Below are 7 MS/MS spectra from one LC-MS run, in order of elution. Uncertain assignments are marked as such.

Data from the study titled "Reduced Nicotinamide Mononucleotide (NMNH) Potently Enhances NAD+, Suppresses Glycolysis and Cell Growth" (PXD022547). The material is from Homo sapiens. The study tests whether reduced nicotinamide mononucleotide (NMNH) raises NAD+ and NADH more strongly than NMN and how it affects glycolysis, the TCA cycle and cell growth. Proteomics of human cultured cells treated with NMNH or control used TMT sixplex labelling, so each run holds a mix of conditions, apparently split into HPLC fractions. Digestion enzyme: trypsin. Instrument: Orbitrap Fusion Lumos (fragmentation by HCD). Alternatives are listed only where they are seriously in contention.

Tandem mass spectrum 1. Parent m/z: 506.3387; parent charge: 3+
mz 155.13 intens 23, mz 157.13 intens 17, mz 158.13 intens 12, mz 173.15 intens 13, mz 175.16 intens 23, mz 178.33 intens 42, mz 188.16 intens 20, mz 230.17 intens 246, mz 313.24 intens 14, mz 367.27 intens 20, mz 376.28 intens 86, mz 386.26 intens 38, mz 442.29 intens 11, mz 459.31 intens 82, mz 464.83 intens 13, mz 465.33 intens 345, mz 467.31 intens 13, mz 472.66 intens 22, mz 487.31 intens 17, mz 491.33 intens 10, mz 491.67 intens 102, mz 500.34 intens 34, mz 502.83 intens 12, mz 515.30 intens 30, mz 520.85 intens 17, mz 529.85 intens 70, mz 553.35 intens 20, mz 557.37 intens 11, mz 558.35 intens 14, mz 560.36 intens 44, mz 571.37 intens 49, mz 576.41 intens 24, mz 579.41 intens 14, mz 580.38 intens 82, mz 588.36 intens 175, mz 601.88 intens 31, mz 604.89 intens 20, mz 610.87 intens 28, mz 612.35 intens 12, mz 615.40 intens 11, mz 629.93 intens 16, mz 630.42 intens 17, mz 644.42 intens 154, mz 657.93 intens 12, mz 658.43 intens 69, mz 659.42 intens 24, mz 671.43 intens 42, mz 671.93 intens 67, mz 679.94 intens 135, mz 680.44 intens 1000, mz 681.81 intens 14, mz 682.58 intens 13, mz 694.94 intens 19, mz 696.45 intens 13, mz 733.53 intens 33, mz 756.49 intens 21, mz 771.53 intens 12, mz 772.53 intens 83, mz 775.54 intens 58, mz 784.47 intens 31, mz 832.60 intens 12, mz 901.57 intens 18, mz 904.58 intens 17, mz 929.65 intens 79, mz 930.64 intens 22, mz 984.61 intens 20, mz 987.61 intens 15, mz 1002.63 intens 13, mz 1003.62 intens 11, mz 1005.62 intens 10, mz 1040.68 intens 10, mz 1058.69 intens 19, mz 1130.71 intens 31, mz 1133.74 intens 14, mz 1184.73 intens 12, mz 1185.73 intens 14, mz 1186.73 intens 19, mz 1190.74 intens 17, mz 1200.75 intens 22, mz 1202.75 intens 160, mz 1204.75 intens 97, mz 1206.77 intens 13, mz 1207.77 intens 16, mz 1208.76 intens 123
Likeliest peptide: TK[+229.1629]EPVK[+229.1629]K[+229.1629] [high]
PTMs: a TMT 6/10/11-plex tag on K2, a TMT 6/10/11-plex tag on K6 and a TMT 6/10/11-plex tag on K7
Explained intensity: 31%
Residues whose order the peaks leave open: none
Peaks accounted for: y(1) 376.28 | y(2) 733.53 | y(2)^2 367.27 | y(3) 832.60 | y(4) 929.65 | y(4)^2 465.33 | y(5) 1058.69 | y(5)^2 529.85 | y(6)^3 472.66 | b(2) 459.31 | b(3) 588.36 | b(5) 784.47 | b(6)^2 571.37 | y(5)-H2O^2 520.85 | b(2)-NH3 442.29 | a(3) 560.36 | a(5) 756.49 | precursor-H2O^3 500.34 | tag ion 230.17

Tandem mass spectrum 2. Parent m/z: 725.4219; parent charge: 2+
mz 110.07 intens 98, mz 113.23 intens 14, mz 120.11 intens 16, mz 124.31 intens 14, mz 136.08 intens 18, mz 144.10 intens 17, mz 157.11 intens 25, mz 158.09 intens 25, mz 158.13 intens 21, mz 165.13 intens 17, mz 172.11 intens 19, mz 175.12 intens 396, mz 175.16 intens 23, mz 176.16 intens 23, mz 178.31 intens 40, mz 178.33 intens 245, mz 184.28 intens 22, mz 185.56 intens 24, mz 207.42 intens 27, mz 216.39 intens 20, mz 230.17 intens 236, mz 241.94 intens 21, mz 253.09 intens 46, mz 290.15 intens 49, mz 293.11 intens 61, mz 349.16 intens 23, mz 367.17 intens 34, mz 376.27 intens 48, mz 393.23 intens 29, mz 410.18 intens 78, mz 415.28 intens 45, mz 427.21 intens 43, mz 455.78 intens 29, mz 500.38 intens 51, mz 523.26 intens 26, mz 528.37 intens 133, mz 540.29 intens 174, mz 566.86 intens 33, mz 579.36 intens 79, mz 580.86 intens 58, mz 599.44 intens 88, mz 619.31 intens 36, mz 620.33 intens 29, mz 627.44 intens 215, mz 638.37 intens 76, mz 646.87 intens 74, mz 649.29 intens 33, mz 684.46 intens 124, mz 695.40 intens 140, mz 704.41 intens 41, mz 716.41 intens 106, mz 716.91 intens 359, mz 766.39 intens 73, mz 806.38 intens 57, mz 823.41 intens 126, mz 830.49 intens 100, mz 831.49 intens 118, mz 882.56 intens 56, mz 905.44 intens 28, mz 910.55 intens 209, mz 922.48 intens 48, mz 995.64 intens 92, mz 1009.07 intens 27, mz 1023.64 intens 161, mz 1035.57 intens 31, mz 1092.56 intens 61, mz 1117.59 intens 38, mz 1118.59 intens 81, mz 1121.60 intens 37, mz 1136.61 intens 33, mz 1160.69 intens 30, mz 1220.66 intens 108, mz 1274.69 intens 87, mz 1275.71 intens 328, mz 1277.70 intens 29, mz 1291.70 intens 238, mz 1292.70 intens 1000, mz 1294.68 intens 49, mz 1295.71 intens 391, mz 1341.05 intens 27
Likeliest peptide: [+229.1629]-KGLVGPELHDR [high]
PTMs: a TMT 6/10/11-plex tag on the N-terminus
Explained intensity: 50%
Residues whose order the peaks leave open: P6-E7
Peaks accounted for: y(1) 175.12 | y(2) 290.15 | y(3) 427.21 | y(4) 540.29 | y(6) 766.39 | y(7) 823.41 | y(8) 922.48 | y(9) 1035.57 | y(10) 1092.56 | b(2) 415.28 | b(3) 528.37 | b(4) 627.44 | b(5) 684.46 | b(7) 910.55 | b(7)^2 455.78 | b(8) 1023.64 | b(9) 1160.69 | b(9)^2 580.86 | b(10) 1275.71 | b(10)^2 638.37 | y(1)-H2O 157.11 | y(1)-NH3 158.09 | y(3)-NH3 410.18 | y(4)-NH3 523.26 | y(7)-NH3 806.38 | y(8)-NH3 905.44 | a(3) 500.38 | a(4) 599.44 | a(7) 882.56 | precursor-H2O^2 716.41 | precursor-NH3^2 716.91 | HD internal 253.09 | immonium H 110.07 | tag ion 230.17

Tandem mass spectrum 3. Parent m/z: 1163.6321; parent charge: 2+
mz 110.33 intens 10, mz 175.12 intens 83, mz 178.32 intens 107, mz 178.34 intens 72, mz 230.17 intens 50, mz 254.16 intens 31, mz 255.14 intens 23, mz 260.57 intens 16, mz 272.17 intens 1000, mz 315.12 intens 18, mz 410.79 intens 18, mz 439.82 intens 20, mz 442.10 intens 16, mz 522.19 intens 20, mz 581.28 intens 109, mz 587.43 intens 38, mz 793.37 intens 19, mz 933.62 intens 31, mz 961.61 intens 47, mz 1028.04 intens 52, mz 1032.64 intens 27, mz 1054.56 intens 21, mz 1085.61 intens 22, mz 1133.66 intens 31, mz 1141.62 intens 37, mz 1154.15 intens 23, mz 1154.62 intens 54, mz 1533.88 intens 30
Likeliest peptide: [+229.1629]-K[+229.1629]SSTVATLQGTPDHGDPR picked at isotope +1 [high]
PTMs: a TMT 6/10/11-plex tag on the N-terminus and a TMT 6/10/11-plex tag on K1
Explained intensity: 75%
Residues whose order the peaks leave open: S2-V5, T7-D13, H14-D16
Peaks accounted for: y(1) 175.12 | y(2) 272.17 | y(5) 581.28 | b(1) 587.43 | b(5) 961.61 | b(6) 1032.64 | y(2)-H2O 254.16 | y(2)-NH3 255.14 | a(5) 933.62 | precursor-NH3^2 1154.62 | PDHGD internal 522.19 | tag ion 230.17

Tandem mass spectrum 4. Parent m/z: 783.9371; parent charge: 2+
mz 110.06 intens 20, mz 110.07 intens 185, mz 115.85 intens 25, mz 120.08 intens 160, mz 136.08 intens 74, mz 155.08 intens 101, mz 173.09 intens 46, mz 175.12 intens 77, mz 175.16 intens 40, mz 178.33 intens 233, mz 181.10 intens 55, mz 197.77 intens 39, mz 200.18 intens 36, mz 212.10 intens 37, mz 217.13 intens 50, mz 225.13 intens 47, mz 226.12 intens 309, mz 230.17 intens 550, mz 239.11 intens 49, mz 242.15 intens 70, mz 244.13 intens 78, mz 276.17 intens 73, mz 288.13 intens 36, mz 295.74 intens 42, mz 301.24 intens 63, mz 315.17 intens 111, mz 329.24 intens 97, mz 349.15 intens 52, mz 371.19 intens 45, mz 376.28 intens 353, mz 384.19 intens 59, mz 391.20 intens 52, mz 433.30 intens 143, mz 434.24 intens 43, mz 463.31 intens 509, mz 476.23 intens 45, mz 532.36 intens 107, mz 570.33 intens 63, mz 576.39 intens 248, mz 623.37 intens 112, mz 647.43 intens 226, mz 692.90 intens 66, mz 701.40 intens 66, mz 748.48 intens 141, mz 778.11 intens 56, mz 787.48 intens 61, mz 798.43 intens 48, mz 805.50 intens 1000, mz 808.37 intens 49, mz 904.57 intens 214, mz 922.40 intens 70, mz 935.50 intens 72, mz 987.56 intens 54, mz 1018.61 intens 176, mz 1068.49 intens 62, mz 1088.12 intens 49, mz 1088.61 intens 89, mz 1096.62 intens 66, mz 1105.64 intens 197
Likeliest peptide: ATAAFSNVGTAISK[+229.1629] [very high]
PTMs: a TMT 6/10/11-plex tag on K14
Explained intensity: 64%
Residues whose order the peaks leave open: A1-T2
Peaks accounted for: y(1) 376.28 | y(2) 463.31 | y(3) 576.39 | y(4) 647.43 | y(5) 748.48 | y(6) 805.50 | y(7) 904.57 | y(8) 1018.61 | y(9) 1105.64 | b(2) 173.09 | b(3) 244.13 | b(4) 315.17 | y(6)-H2O 787.48 | y(9)-NH3 1088.61 | b(2)-H2O 155.08 | b(3)-H2O 226.12 | FSN internal 349.15 | TAAF internal 391.20 | immonium F 120.08 | tag ion 230.17

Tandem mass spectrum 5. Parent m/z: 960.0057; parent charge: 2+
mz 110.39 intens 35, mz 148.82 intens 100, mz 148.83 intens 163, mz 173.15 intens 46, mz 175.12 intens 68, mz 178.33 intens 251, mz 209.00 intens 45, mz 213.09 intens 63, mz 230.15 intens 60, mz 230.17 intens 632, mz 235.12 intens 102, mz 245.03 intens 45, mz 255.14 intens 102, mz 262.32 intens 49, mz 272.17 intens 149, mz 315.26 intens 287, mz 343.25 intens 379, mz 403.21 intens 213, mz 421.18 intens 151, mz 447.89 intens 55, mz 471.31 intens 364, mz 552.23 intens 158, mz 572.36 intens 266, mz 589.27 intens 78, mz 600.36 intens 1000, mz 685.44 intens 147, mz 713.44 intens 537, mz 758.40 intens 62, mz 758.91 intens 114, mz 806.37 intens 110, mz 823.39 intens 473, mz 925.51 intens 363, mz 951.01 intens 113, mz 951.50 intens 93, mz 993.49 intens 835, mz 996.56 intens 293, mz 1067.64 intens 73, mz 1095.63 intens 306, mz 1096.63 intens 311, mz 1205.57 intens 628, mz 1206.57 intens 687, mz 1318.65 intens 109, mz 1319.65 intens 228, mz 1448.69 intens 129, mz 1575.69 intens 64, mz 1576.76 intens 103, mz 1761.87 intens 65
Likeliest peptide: [+229.1629]-LQELPDAVPHGEMPR picked at isotope +1 [very high]
PTMs: a TMT 6/10/11-plex tag on the N-terminus
Explained intensity: 86%
Residues whose order the peaks leave open: P5-D6, P9-H10, G11-E12
Peaks accounted for: y(1) 175.12 | y(2) 272.17 | y(3) 403.21 | y(5) 589.27 | y(7) 823.39 | y(9) 993.49 | y(11) 1205.57 | y(12) 1318.65 | b(1) 343.25 | b(2) 471.31 | b(3) 600.36 | b(4) 713.44 | b(6) 925.51 | b(7) 996.56 | b(8) 1095.63 | b(12)^2 758.40 | y(2)-NH3 255.14 | y(7)-NH3 806.37 | a(1) 315.26 | a(3) 572.36 | a(4) 685.44 | PD internal 213.09 | PH internal 235.12 | PHGE internal 421.18 | PHGEM internal 552.23 | tag ion 230.17 | b(12)^2 M+1 758.91 | b(8) M+1 1096.63 | y(11) M+1 1206.57 | y(12) M+1 1319.65

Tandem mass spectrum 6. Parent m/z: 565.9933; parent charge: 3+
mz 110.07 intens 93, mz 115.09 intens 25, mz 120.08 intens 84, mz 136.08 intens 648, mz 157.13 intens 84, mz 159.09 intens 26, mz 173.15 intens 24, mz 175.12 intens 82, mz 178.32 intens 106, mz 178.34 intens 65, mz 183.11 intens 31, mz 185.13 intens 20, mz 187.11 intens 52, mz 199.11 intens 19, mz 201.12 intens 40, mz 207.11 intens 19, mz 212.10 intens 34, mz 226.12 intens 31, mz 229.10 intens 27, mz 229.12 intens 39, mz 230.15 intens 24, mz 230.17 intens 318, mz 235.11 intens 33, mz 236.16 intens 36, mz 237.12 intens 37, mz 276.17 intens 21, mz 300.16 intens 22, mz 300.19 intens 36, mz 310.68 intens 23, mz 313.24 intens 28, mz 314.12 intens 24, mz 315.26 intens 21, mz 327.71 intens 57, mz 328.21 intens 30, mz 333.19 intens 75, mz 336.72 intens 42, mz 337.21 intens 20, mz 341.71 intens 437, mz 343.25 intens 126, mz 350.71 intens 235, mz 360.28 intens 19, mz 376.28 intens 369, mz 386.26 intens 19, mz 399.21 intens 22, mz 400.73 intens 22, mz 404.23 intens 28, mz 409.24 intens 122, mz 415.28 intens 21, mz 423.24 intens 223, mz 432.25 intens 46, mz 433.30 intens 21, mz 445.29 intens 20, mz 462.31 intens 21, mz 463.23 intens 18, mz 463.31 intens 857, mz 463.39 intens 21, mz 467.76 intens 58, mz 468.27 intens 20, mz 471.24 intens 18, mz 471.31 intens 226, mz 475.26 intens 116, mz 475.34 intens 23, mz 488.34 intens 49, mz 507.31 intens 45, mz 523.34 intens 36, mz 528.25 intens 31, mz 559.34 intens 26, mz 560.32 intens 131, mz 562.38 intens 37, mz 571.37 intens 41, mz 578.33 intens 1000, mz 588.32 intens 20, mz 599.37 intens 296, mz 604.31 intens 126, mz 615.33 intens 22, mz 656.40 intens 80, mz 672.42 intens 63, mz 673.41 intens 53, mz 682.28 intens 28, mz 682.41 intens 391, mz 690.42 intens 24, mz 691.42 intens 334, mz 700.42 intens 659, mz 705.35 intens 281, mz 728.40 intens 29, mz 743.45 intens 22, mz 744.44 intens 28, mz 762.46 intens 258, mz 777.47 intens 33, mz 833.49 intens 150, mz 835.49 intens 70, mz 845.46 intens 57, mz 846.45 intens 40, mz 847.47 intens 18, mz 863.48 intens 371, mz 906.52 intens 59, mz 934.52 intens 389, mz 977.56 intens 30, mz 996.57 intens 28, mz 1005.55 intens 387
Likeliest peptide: [+229.1629]-LQQTYAALN[+0.9840]SK[+229.1629] [very high]
PTMs: a TMT 6/10/11-plex tag on the N-terminus, deamidation on N9 and a TMT 6/10/11-plex tag on K11
Explained intensity: 68%
Residues whose order the peaks leave open: none
Peaks accounted for: y(1) 376.28 | y(2) 463.31 | y(3) 578.33 | y(4) 691.42 | y(5) 762.46 | y(6) 833.49 | b(1) 343.25 | b(2) 471.31 | b(3) 599.37 | b(4) 700.42 | b(5) 863.48 | b(6) 934.52 | b(7) 1005.55 | y(2)-H2O 445.29 | y(4)-H2O 673.41 | y(5)-H2O 744.44 | b(4)-H2O 682.41 | b(5)-H2O 845.46 | a(1) 315.26 | a(3) 571.37 | a(4) 672.42 | a(5) 835.49 | a(6) 906.52 | a(7) 977.56 | precursor-NH3^3 560.32 | AL-CO internal 157.13 | AL internal 185.13 | LN[+0.9840]-CO internal 201.12 | YA-CO internal 207.11 | LN[+0.9840] internal 229.12 | YA internal 235.11 | ALN[+0.9840] internal 300.16 | immonium Y 136.08 | tag ion 230.17

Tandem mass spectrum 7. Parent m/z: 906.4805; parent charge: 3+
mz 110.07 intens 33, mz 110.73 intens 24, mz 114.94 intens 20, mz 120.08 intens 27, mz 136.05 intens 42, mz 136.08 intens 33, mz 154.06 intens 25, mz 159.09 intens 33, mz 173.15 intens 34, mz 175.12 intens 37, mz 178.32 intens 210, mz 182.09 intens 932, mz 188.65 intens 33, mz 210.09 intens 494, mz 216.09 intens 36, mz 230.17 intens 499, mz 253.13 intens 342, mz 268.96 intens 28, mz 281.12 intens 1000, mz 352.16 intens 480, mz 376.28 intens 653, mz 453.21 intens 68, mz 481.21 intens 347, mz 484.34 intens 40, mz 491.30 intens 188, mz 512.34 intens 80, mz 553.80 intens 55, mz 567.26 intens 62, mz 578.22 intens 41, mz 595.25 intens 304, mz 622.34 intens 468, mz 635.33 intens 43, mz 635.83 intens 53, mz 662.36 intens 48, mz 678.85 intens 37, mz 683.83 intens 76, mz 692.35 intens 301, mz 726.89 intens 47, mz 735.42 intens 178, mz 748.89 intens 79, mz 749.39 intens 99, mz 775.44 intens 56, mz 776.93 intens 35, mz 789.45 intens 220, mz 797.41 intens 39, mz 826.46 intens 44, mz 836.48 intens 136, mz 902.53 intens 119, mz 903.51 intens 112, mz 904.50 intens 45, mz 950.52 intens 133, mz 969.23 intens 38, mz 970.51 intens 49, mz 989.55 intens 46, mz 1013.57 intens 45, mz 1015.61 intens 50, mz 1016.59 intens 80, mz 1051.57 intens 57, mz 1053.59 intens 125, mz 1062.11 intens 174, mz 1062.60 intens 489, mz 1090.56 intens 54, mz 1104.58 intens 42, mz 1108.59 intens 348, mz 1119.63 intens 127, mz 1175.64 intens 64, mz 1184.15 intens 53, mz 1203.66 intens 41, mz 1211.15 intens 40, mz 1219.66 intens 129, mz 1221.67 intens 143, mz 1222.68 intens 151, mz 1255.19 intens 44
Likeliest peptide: [+229.1629]-HAAENPGK[+72.0211]YNILGTNTIMDK[+229.1629] [low]
Peaks accounted for: y(1) 376.28 | y(2) 491.30 | y(3) 622.34 | y(4) 735.42 | y(5) 836.48 | y(6) 950.52 | y(7) 1051.57 | y(8) 1108.59 | y(9) 1221.67 | b(8)^2 553.80 | b(9)^2 635.33 | b(10)^2 692.35 | b(11)^2 748.89 | y(9)-H2O 1203.66 | b(10)-NH3^2 683.83 | immonium H 110.07 | immonium Y 136.08 | tag ion 230.17 | b(9)^2 M+1 635.83 | b(11)^2 M+1 749.39 | y(9) M+1 1222.68